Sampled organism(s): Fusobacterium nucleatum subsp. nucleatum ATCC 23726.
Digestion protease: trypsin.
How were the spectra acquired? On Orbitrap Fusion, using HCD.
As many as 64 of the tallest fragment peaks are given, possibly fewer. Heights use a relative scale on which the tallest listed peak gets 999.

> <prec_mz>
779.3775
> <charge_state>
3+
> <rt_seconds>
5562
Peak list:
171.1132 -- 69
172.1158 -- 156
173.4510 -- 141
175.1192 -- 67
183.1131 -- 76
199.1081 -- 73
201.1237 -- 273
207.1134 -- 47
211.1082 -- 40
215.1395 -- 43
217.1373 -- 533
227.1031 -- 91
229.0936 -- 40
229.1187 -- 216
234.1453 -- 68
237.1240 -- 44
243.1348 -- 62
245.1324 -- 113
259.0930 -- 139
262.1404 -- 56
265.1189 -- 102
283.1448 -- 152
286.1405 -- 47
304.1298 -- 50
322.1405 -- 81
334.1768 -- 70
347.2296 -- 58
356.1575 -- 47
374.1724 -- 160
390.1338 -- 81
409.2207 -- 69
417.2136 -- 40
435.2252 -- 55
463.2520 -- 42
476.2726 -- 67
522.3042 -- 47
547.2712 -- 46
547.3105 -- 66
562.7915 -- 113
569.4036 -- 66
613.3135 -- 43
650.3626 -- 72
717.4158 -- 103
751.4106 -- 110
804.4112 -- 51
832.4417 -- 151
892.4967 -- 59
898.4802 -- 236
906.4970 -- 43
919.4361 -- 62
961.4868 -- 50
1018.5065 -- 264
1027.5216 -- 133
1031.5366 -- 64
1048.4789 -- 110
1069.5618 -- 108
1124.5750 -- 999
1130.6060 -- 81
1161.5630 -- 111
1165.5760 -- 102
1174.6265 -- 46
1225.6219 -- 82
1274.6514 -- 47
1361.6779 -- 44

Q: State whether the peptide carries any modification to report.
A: Nope.

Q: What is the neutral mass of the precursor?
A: Result 2335.111 Da; calc: (m/z − 1.00728) × 3.

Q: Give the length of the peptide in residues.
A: It has 20 residues.

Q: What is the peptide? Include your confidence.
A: MIEEMINNSLLEDEKADVDK (confidence 90%)

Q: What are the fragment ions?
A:
217.1373 → a2
374.1724 → b3
245.1324 → b2
1161.5630 → y10
1048.4789 → y9
919.4361 → y8
262.1404 → y2
804.4112 → y7
1274.6514 → y11
547.2712 → y5
1361.6779 → y12
Probably co-isolated: LGYTPEFTQLAYR (2+, m/z 779.90): b2 171.1132, y1 175.1192, b3 334.1768, y3 409.2207, b4 435.2252, y4 522.3042, y5 650.3626, y6 751.4106, y7 898.4802, y8 1027.5216, y9 1124.5750, y10 1225.6219